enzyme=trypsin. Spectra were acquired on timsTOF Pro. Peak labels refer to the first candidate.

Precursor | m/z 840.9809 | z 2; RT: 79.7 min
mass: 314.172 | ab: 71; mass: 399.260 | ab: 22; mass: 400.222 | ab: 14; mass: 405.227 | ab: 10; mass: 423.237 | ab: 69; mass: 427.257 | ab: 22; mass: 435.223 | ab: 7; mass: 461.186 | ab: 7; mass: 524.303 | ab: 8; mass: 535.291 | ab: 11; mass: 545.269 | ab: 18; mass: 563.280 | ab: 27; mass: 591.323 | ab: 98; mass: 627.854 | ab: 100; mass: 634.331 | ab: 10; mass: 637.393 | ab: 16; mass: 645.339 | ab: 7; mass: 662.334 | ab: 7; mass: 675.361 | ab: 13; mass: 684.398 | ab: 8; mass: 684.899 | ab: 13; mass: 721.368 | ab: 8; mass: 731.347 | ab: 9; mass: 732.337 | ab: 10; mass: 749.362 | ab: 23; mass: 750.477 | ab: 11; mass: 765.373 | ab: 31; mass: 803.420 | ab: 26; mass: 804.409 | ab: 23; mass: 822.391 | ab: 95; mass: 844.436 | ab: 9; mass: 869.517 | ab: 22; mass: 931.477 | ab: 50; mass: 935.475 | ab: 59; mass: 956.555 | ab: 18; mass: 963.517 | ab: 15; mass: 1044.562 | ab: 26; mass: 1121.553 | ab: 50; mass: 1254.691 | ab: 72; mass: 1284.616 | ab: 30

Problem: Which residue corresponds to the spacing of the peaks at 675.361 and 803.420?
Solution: Peak-to-peak difference 128.059; matches glutamine (Q), residue mass 128.059.

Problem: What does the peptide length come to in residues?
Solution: It has 14 residues.

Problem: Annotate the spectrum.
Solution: 675.361: y5; 803.420: y6 +Q; 931.477: y7 +Q; 1044.562: y8 +L; 1254.691: y10 +PL; 627.854: y10(2+); 684.398: y11(2+) +L; 314.172: b3 +AEL; 427.257: b4 +L; 524.303: b5 +P; 637.393: b6 +L; 750.477: b7 +L; 399.260: a4

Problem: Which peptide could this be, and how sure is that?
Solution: AELLPLLQQC[Propionamide]QVVR - near certain

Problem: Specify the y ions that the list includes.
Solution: y5, y6, y7, y8, y10 and y11.